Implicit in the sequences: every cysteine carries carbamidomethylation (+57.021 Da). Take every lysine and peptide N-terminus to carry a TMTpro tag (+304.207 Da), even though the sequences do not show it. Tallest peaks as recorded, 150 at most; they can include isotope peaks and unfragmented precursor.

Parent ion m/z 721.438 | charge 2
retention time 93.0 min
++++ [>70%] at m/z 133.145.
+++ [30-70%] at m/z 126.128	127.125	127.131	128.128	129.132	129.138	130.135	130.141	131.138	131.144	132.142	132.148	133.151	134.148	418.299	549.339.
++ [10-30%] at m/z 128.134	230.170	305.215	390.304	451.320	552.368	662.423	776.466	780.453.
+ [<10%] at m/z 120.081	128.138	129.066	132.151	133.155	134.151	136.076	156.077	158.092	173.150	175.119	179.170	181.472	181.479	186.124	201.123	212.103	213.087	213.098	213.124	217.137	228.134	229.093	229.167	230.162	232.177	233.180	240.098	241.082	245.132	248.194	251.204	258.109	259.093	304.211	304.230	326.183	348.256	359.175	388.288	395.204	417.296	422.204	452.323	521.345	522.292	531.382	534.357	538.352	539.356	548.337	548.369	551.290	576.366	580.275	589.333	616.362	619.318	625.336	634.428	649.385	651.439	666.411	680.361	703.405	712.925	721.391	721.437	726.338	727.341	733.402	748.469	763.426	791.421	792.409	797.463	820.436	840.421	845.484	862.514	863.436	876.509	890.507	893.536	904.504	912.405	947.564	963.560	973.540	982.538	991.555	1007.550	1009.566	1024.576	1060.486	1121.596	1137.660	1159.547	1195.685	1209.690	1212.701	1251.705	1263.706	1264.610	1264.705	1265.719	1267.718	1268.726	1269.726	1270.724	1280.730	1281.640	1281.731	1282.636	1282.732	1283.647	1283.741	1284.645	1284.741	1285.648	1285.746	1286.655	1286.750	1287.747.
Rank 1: LMINNTK 99%
Modified residues: only the fixed ones
Formula: C51[13C]14H114N12[15N]4O17S
Monoisotopic mass: 1440.8620 Da
Share of listed intensity explained: 84%
Backbone bonds with an ion: 6 of 6
Cleavage: one end was not made by the enzyme
Identified fragments: 126.128 reporter ion | 127.125 reporter ion | 127.131 reporter ion | 128.128 reporter ion | 128.134 reporter ion | 128.138 reporter ion | 129.132 reporter ion | 129.138 reporter ion | 130.135 reporter ion | 130.141 reporter ion | 131.138 reporter ion | 131.144 reporter ion | 132.142 reporter ion | 132.148 reporter ion | 132.151 reporter ion | 133.145 reporter ion | 133.151 reporter ion | 133.155 reporter ion | 134.148 reporter ion | 134.151 reporter ion | 217.137 MI-CO internal | 228.134 IN internal | 229.093 NN internal | 245.132 MI internal | 305.215 whole tag | 359.175 MIN internal | 390.304 a1 | 418.299 b1 | 451.320 y1 | 452.323 y1 isotope | 521.345 a2 | 534.357 y2-H2O | 549.339 b2 | 552.368 y2 | 634.428 a3 | 649.385 y3-NH3 | 662.423 b3 | 666.411 y3 | 712.925 p-NH3++ | 721.437 p++ | 748.469 a4 | 763.426 y4-NH3 | 776.466 b4 | 780.453 y4 | 862.514 a5 | 876.509 y5-NH3 | 890.507 b5 | 893.536 y5 | 963.560 a6 | 973.540 b6-H2O | 991.555 b6 | 1007.550 y6-NH3 | 1024.576 y6

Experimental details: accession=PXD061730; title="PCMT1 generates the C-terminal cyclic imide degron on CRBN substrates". Species listed for the study: Homo sapiens and Mus musculus. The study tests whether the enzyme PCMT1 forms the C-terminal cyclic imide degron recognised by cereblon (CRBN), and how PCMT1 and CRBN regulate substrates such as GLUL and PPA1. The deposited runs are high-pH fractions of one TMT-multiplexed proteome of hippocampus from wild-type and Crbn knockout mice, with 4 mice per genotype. Sample conditions: run type: fraction series; material: hippocampus; tmt channels: wild type and Crbn knockout mice (4 each); fraction: 7. The sample was digested using trypsin. Acquired on Orbitrap Eclipse with HCD.